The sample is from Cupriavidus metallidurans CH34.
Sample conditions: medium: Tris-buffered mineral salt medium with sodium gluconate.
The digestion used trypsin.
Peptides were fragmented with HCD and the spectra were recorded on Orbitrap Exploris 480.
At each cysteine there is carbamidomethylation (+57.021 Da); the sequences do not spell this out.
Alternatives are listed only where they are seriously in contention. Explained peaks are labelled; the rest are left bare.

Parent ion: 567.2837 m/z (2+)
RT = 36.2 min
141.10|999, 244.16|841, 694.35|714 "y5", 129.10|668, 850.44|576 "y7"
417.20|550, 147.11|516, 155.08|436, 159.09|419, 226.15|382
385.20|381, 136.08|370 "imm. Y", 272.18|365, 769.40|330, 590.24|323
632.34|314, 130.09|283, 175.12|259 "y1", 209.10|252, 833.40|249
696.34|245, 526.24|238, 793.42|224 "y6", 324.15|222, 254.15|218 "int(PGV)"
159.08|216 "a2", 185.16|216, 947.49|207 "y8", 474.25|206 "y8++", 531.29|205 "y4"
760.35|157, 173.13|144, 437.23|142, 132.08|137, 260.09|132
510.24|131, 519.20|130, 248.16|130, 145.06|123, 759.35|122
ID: DAPGVYVQER, 99%
Formula: C49H76N14O17
Theoretical neutral mass: 1132.5513 Da
Error: +1.4 ppm
Share of listed intensity explained: 25%
From protein: TonB-dependent receptor (Rmet_4565, Q1LEJ9)
Position in protein: 126-135
Neutral mass: 1132.553 Da